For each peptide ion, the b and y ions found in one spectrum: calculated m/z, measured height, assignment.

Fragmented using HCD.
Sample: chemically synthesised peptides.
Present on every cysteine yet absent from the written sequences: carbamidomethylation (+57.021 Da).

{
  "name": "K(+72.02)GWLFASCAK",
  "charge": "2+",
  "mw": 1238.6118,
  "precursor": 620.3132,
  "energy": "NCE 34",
  "peaks": [[147.113,100,"y1"],[218.150,15,"y2"],[258.145,39,"b2"],[444.224,21,"b3"],[491.744,19,"y8^2"],[982.482,11,"y8"]]
}

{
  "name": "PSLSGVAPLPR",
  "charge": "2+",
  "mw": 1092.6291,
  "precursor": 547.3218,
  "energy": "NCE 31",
  "peaks": [[175.119,26,"y1"],[185.092,77,"b2"],[272.172,17,"y2"],[298.176,19,"b3"],[385.208,12,"b4"],[385.256,1,"y3"],[442.230,2,"b5"],[482.309,51,"y4"],[541.298,5,"b6"],[553.346,51,"y5"],[612.335,2,"b7"],[652.414,17,"y6"],[709.436,58,"y7"],[796.468,100,"y8"],[909.552,57,"y9"],[996.584,69,"y10"]]
}

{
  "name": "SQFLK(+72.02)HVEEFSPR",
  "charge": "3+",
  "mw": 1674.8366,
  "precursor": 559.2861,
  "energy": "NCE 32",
  "peaks": [[175.119,10,"y1"],[216.098,100,"b2"],[253.640,1,"y4^2"],[272.172,11,"y2"],[359.204,16,"y3"],[363.166,9,"b3"],[382.682,1,"y6^2"],[407.216,3,"b6^2"],[476.250,2,"b4"],[500.746,42,"y8^2"],[506.272,23,"y4"],[600.804,56,"y9^2"],[635.315,28,"y5"],[657.346,37,"y10^2"],[659.327,1,"b10^2"],[730.880,57,"y11^2"],[764.357,46,"y6"],[813.425,1,"b6"],[863.426,42,"y7"],[912.494,2,"b7"],[1000.485,45,"y8"],[1170.579,1,"b9"],[1200.601,7,"y9"]]
}

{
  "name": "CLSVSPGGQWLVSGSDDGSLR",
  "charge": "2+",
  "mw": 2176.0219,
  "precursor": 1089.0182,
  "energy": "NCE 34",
  "peaks": [[175.119,100,"y1"],[274.122,48,"b2"],[288.203,19,"y2"],[361.154,41,"b3"],[432.257,69,"y4"],[806.364,28,"y8"],[893.396,84,"y9"],[992.464,46,"y10"],[1105.548,42,"y11"],[1291.628,28,"y12"],[1630.753,65,"b16"],[1630.782,65,"y16"],[1717.814,21,"y17"]]
}

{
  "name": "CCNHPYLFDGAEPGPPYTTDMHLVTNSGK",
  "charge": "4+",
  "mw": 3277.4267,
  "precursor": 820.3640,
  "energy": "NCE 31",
  "peaks": [[147.113,37,"y1"],[204.134,18,"y2"],[291.166,13,"y3"],[321.069,2,"b2"],[405.209,34,"y4"],[473.189,31,"b7^2"],[493.758,19,"y9^2"],[506.257,53,"y5"],[521.921,17,"y14^3"],[546.723,7,"b8^2"],[551.271,13,"y10^2"],[554.271,77,"y15^3"],[572.170,23,"b4"],[601.795,22,"y11^2"],[604.237,8,"b9^2"],[605.325,36,"y6"],[605.630,59,"y17^3"],[632.747,29,"b10^2"],[652.319,19,"y12^2"],[668.266,22,"b11^2"],[718.409,43,"y7"],[732.787,5,"b12^2"],[781.314,2,"b13^2"],[782.377,75,"y14^2"],[830.904,100,"y15^2"],[832.286,12,"b6"],[854.349,2,"b22^3"],[855.468,12,"y8"],[859.414,59,"y16^2"],[907.941,50,"y17^2"],[1092.439,26,"b8"],[1101.536,11,"y10"],[1202.583,27,"y11"],[1207.466,6,"b9"],[1264.487,10,"b10"],[1303.631,20,"y12"],[1305.613,6,"y24^2"],[1335.525,13,"b11"],[1464.567,20,"b12"],[1466.694,4,"y13"],[1563.747,10,"y14"],[1618.641,5,"b14"],[1660.800,8,"y15"]]
}

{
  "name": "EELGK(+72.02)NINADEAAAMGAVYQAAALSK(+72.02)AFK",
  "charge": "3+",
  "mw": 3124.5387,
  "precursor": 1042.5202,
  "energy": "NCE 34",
  "peaks": [[147.113,25,"y1"],[183.113,5,"y3^2"],[259.092,18,"b2"],[294.181,33,"y2"],[315.161,8,"b5^2"],[365.218,34,"y3"],[372.182,9,"b6^2"],[383.229,12,"y6^2"],[565.334,37,"y4"],[578.778,8,"b10^2"],[629.314,26,"b5"],[643.299,37,"b11^2"],[652.366,82,"y5"],[678.818,54,"b12^2"],[714.336,61,"b13^2"],[743.357,13,"b6"],[749.855,25,"b14^2"],[765.451,46,"y6"],[836.488,47,"y7"],[843.886,13,"b16^2"],[856.441,33,"b7"],[907.525,79,"y8"],[970.484,13,"b8"],[978.562,100,"y9"],[1041.521,21,"b9"],[1043.020,30,"y20^2"],[1106.620,44,"y10"],[1156.548,13,"b10"],[1269.684,95,"y11"],[1285.591,16,"b11"],[1356.628,10,"b12"],[1368.752,23,"y12"],[1416.690,36,"b27^2"],[1427.665,12,"b13"],[1439.789,8,"y13"],[1496.811,33,"y14"],[1498.702,10,"b14"],[1627.851,9,"y15"]]
}

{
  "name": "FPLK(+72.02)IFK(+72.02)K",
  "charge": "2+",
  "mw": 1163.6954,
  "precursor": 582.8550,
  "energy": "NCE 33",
  "peaks": [[147.113,52,"y1"],[245.128,100,"b2"],[347.229,48,"y2"],[358.213,8,"b3"],[494.297,35,"y3"],[509.321,41,"y7^2"],[558.329,18,"b4"],[607.381,43,"y4"],[671.413,12,"b5"],[807.497,41,"y5"],[920.582,23,"y6"]]
}

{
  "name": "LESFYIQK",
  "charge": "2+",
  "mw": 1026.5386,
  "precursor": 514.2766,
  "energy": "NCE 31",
  "peaks": [[147.113,25,"y1"],[243.134,75,"b2"],[275.171,44,"y2"],[330.166,8,"b3"],[349.697,1,"y5^2"],[388.255,28,"y3"],[457.735,1,"y7^2"],[551.319,23,"y4"],[640.298,5,"b5"],[698.387,14,"y5"],[785.419,100,"y6"],[881.440,1,"b7"],[914.462,33,"y7"]]
}

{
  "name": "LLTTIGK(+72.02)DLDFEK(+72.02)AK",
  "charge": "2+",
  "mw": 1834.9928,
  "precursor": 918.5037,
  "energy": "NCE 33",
  "peaks": [[147.113,11,"y1"],[218.150,15,"y2"],[227.175,66,"b2"],[328.223,15,"b3"],[418.266,44,"y3"],[429.271,8,"b4"],[547.309,23,"y4"],[647.830,2,"y10^2"],[694.377,43,"y5"],[809.404,29,"y6"],[922.488,32,"y7"],[1037.515,43,"y8"],[1237.631,18,"y9"],[1294.652,100,"y10"],[1407.737,17,"y11"],[1508.784,8,"y12"],[1609.832,8,"y13"]]
}

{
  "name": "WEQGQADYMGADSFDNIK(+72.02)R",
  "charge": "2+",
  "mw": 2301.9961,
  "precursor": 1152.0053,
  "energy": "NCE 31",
  "peaks": [[175.119,52,"y1"],[316.129,43,"b2"],[375.235,34,"y2"],[444.188,37,"b3"],[488.319,16,"y3"],[501.209,16,"b4"],[597.791,3,"y10^2"],[602.362,45,"y4"],[629.268,30,"b5"],[700.305,12,"b6"],[717.389,18,"y5"],[802.357,9,"y13^2"],[815.332,19,"b7"],[837.875,2,"y14^2"],[864.457,12,"y6"],[930.415,3,"y16^2"],[951.489,42,"y7"],[978.395,5,"b8"],[994.444,5,"y17^2"],[1066.516,32,"y8"],[1109.436,9,"b9"],[1137.553,20,"y9"],[1166.457,4,"b10"],[1194.575,100,"y10"],[1325.615,61,"y11"],[1352.521,3,"b12"],[1488.679,42,"y12"],[1603.706,38,"y13"],[1674.743,22,"y14"],[1802.801,2,"y15"],[1859.823,11,"y16"],[1987.881,1,"y17"]]
}

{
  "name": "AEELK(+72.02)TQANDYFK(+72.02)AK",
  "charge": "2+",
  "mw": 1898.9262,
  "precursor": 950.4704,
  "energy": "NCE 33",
  "peaks": [[147.113,19,"y1"],[201.087,99,"b2"],[218.150,33,"y2"],[330.130,96,"b3"],[418.266,60,"y3"],[443.214,21,"b4"],[565.334,39,"y4"],[643.330,10,"b5"],[728.398,36,"y5"],[843.425,22,"y6"],[957.468,32,"y7"],[1028.505,57,"y8"],[1156.563,31,"y9"],[1257.611,100,"y10"],[1457.727,34,"y11"]]
}

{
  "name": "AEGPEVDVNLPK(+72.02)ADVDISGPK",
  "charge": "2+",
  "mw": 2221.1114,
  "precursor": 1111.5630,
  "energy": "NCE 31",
  "peaks": [[147.113,3,"y1"],[201.087,2,"b2"],[244.166,3,"y2"],[258.108,3,"b3"],[301.187,7,"y3"],[355.161,2,"b4"],[388.219,8,"y4"],[484.204,8,"b5"],[501.303,6,"y5"],[583.272,17,"b6"],[599.819,4,"y11^2"],[616.330,9,"y6"],[661.335,1,"b12^2"],[698.299,16,"b7"],[715.398,11,"y7"],[797.368,6,"b8"],[830.425,10,"y8"],[861.415,1,"b16^2"],[901.463,15,"y9"],[911.411,5,"b9"],[961.473,1,"b18^2"],[989.984,1,"b19^2"],[1011.523,8,"y19^2"],[1024.495,13,"b10"],[1076.044,1,"y20^2"],[1101.579,5,"y10"],[1198.631,100,"y11"],[1311.715,17,"y12"],[1321.663,1,"b12"],[1392.701,1,"b13"],[1425.758,29,"y13"],[1507.728,1,"b14"],[1524.827,12,"y14"],[1639.854,17,"y15"],[1738.922,2,"y16"],[1834.907,1,"b17"],[1867.965,1,"y17"],[1965.017,1,"y18"]]
}

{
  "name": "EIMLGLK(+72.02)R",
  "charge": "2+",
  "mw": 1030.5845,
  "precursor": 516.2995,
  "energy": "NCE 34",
  "peaks": [[175.119,23,"y1"],[243.134,28,"b2"],[329.716,4,"y5^2"],[374.174,5,"b3"],[375.235,11,"y2"],[488.319,8,"y3"],[545.341,100,"y4"],[658.425,55,"y5"],[789.465,63,"y6"]]
}